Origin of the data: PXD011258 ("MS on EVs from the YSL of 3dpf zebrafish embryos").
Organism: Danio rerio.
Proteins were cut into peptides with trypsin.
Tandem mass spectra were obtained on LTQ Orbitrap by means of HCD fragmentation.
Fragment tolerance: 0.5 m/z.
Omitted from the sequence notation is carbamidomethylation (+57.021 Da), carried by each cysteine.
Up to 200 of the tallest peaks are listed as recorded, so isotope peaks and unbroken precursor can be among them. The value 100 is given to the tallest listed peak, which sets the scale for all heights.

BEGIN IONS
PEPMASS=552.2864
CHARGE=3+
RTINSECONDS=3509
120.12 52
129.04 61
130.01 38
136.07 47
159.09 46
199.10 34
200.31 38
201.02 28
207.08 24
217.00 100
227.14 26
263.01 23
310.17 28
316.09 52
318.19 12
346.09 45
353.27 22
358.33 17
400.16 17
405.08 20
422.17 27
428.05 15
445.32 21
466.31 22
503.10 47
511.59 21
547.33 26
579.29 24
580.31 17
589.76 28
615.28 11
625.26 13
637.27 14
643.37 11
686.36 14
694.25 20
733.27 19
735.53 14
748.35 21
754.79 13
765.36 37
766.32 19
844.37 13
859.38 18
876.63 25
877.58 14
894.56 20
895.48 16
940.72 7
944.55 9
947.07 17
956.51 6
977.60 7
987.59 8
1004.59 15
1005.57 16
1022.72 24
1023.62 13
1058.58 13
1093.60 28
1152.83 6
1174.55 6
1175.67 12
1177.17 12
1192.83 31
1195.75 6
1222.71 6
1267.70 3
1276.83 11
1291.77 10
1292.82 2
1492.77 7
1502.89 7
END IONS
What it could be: {"FSEVVAQEALDRYK": "confident, 99%"}
Modified residues: none; Monoisotopic mass: 1653.8362 Da; Source protein: Clusterin (clu, A0A8M1PBT2); Residues: 427-440; Precursor neutral mass: 1653.837 Da; Order taken from the database: F1-E3, L10-D11, Y13-K14
Matched peaks: 120.12 -> imm. F, 129.04 -> y1-H2O, 136.07 -> imm. Y, 207.08 -> a2, 217.00 -> b2-H2O, 310.17 -> y2, 346.09 -> b3-H2O, 445.32 -> b4-H2O, 466.31 -> y3, 547.33 -> y9^2, 615.28 -> b6-H2O, 694.25 -> y5, 748.35 -> y6-NH3, 754.79 -> y13^2 or b13^2, 765.36 -> y6, 766.32 -> y6+i, 894.56 -> y7, 1005.57 -> y8-NH3, 1022.72 -> y8, 1023.62 -> y8+i, 1093.60 -> y9, 1174.55 -> y10-H2O, 1175.67 -> y10-NH3, 1192.83 -> y10, 1291.77 -> y11, 1292.82 -> y11+i